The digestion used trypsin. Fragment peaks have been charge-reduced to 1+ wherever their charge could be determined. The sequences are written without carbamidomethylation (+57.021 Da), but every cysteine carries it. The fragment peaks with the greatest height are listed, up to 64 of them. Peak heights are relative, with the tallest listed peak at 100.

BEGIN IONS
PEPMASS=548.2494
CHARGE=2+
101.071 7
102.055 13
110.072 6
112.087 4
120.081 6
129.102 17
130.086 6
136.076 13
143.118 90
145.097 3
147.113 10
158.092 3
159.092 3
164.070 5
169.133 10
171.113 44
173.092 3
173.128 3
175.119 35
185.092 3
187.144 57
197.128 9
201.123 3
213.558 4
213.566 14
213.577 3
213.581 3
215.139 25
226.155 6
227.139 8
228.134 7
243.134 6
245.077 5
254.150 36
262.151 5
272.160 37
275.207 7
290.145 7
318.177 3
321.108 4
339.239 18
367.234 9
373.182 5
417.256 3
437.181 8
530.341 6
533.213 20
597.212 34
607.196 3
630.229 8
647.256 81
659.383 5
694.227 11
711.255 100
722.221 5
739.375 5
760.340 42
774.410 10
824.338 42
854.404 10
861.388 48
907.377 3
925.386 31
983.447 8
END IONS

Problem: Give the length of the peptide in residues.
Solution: It contains 9 residues.

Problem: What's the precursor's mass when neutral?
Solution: The calculation (m/z − 1.00728) × 2 returns 1094.484 Da.

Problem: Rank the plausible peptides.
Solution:
  GLTLNCM[+15.9949]DR	99%

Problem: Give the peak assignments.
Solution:
711.255: y5
143.118: a2
647.256: y5-CH4SO
187.144: internal-LT-CO
861.388: y7-CH4SO
171.113: b2
760.340: y6-CH4SO
824.338: y6
272.160: b3
254.150: b3-H2O
175.119: y1
597.212: y4
925.386: y7
215.139: internal-LT
533.213: y4-CH4SO
694.227: y5-NH3
197.128: internal-LT-H2O
367.234: b4-H2O
437.181: y3
228.134: internal-LN
290.145: y2
373.182: y3-CH4SO
112.087: imm(R-NH3)
158.092: y1-NH3
907.377: y7-H2O